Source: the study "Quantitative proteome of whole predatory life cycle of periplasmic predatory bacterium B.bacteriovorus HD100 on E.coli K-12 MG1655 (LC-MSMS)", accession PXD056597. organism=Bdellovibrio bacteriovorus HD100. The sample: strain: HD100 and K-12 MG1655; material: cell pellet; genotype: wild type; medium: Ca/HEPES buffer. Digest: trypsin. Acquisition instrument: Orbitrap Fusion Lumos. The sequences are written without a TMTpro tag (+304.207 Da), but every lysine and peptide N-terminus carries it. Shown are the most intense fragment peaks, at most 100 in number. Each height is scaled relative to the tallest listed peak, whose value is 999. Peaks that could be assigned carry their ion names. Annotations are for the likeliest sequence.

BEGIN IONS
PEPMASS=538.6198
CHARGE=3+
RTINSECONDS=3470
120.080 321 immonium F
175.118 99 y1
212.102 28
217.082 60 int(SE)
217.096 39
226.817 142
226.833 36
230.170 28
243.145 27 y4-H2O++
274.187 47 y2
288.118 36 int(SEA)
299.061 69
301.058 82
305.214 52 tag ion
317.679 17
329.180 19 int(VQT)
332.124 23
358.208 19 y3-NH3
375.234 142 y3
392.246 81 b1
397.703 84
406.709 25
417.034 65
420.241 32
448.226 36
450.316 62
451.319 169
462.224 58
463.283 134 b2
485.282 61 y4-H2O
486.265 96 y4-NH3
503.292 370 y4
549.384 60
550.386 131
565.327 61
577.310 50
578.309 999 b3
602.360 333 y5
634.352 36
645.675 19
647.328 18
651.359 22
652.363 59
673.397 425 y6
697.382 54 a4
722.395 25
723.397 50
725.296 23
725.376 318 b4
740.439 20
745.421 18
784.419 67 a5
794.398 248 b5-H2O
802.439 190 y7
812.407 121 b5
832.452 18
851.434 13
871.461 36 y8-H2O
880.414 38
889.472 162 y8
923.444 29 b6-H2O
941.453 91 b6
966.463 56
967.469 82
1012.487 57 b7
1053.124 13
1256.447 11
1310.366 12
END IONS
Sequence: SADFSEAVQTVR (near certain)
Modified residues: only the fixed ones
Formula: C63[13C]7H113N17[15N]2O24
Precursor mass error: -0.4 ppm
Matched intensity: 72%
Bonds covered: 11 of 11
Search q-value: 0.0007
Source protein: Major outer membrane protein (Bd0427, Q6MQN4)
Position in protein: 90-101